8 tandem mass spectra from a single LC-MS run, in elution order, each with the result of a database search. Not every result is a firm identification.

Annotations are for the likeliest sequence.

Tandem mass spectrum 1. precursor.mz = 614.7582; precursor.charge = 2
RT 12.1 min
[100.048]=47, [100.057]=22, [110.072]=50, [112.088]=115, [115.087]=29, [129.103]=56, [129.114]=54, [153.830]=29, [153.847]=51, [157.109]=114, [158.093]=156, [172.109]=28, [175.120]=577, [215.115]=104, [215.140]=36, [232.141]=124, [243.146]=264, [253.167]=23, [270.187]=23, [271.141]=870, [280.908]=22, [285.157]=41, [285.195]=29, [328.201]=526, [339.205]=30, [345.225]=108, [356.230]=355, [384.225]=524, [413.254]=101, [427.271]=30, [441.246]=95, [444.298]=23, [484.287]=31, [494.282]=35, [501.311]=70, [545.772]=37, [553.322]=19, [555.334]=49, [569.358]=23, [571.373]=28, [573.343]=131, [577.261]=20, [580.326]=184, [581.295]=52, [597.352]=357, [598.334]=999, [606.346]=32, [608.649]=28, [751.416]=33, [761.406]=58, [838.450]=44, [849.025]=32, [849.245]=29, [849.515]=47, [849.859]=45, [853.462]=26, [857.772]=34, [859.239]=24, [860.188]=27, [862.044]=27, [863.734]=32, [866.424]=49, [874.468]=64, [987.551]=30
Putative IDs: no confident match

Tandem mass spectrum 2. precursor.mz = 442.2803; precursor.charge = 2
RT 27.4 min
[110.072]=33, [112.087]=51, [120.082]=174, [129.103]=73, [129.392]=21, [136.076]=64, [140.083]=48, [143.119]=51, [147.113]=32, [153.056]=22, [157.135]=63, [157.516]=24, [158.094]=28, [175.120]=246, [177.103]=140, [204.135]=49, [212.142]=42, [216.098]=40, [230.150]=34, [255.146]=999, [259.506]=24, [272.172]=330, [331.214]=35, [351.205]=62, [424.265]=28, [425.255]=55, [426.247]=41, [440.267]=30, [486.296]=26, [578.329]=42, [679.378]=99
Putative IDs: none found

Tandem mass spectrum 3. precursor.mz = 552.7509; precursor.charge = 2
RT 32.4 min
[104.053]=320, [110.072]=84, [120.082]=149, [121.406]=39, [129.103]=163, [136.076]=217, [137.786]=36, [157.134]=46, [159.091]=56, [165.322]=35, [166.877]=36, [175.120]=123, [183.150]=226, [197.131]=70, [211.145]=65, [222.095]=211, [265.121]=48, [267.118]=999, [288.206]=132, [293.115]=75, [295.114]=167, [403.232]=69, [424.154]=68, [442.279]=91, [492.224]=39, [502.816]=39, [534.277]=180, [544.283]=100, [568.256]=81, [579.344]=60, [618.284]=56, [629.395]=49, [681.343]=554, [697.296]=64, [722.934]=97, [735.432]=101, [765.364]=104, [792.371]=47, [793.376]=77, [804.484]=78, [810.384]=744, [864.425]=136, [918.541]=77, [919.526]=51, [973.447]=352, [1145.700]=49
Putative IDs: no reliable match

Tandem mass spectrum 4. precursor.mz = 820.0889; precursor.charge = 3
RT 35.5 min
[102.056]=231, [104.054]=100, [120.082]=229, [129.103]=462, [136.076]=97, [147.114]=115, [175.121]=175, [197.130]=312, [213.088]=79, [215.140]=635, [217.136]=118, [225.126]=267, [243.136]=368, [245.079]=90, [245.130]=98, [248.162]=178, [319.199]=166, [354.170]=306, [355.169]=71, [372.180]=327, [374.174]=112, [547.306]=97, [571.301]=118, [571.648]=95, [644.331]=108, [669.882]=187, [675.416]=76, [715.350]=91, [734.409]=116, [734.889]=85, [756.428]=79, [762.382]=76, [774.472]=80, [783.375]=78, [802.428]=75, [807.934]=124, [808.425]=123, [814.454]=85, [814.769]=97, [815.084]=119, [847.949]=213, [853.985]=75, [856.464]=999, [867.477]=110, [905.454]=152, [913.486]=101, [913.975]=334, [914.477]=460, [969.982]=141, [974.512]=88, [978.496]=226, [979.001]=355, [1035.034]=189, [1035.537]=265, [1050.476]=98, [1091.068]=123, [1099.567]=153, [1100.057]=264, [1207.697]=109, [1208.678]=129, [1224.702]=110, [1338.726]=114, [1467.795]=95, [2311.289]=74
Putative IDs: no peptide assigned

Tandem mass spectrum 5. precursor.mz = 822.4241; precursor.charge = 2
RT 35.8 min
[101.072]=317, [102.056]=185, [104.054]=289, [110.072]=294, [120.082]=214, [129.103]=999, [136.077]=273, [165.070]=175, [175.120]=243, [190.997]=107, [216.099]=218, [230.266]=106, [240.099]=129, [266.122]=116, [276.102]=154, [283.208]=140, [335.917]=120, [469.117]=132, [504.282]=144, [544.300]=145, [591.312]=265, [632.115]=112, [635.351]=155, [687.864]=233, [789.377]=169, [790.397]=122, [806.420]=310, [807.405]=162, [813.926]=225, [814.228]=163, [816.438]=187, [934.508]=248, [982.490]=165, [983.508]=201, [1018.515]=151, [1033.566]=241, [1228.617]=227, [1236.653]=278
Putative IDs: not identified

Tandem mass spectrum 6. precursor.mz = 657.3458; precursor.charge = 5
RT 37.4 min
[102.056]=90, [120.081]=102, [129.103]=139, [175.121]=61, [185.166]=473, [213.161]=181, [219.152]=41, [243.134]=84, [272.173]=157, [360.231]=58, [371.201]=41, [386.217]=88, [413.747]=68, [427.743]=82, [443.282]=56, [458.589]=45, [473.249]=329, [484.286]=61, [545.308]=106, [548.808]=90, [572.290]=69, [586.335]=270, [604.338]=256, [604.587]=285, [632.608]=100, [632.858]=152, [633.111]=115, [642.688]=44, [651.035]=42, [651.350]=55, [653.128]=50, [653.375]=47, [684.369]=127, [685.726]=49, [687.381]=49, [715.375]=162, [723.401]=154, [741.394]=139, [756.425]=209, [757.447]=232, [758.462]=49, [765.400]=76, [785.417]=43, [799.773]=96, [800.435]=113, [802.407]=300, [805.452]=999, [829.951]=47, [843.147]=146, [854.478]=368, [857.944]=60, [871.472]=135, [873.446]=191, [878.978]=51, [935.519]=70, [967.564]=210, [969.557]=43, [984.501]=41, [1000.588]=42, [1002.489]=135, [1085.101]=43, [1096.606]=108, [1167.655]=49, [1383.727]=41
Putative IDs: no reliable match
Some peaks fit a peptide that may have been co-isolated: DADRIIGLLEASELSNPR (3+, m/z 657.02): y1 175.121, y2 272.173, y3 386.217, y4 473.249, y5 586.335, b6 684.369, y6 715.375, b7 741.394, y7 802.407, b8 854.478, y8 873.446, y9 1002.489, b10 1096.606

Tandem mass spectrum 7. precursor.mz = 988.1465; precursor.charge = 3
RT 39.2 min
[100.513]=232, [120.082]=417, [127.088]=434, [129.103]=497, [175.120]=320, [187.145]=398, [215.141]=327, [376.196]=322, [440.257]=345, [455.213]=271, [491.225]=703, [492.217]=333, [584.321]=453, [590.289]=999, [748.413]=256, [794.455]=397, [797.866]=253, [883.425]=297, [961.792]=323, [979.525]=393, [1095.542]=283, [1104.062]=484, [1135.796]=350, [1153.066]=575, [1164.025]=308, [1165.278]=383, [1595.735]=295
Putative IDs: none found

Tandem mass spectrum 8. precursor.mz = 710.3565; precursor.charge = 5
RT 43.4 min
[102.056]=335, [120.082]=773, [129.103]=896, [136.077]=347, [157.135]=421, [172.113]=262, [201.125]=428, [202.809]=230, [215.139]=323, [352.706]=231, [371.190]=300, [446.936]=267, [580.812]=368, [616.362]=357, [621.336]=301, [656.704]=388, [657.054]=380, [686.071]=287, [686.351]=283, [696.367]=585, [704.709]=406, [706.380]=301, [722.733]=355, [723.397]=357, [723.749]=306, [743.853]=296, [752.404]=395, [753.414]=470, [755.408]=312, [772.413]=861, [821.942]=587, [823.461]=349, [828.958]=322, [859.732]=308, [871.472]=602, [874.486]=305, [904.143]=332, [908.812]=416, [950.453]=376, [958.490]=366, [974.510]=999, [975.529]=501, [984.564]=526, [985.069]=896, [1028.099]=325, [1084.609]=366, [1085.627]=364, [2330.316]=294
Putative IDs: not identified

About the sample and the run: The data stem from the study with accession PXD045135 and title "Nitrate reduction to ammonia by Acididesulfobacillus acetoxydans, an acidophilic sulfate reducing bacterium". Sampled organism(s): Acididesulfobacillus acetoxydans. Experimental condition: strain: DSM 29876; material: cells; medium: anoxic basal medium with glycerol and yeast extract; time: mid-exponential phase; treatment: sulfate as electron acceptor (20 mM sulfate). Cleavage enzyme: trypsin. Instrument = Orbitrap Exploris 480; fragmentation = HCD.